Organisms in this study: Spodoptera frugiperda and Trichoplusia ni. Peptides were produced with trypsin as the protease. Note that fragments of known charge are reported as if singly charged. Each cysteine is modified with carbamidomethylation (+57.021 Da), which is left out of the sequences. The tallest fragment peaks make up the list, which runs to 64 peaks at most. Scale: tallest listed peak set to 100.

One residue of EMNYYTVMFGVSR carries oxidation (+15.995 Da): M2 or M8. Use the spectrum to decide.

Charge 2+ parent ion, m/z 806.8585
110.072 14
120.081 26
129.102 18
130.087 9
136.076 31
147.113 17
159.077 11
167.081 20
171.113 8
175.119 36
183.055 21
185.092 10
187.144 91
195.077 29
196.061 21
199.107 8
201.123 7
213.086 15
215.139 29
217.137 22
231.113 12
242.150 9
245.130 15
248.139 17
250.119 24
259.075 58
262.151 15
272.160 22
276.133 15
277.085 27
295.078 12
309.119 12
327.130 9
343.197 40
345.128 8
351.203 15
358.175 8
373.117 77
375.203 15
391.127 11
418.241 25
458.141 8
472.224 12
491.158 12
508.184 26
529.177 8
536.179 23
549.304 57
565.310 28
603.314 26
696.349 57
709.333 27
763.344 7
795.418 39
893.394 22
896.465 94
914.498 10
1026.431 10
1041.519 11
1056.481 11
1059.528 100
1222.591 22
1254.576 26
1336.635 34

So it is M2: EM[Oxidation]NYYTVMFGVSR. With the modification on M2 there is a fit to y6 at 696.349, y8 at 896.465 and y9 at 1059.528; with it on M8 there is not.

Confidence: very strong, 99%
Interpreted peaks: 120.081 imm F, 136.076 imm Y, 175.119 y1, 201.123 internal TV, 213.086 b2-CH4SO, 259.075 b2-H2O, 262.151 y2, 277.085 b2, 327.130 b3-CH4SO, 373.117 b3-H2O, 391.127 b3, 418.241 y4, 536.179 b4-H2O, 565.310 y5, 696.349 y6, 795.418 y7, 896.465 y8, 1041.519 y9-H2O, 1059.528 y9, 1222.591 y10, 1336.635 y11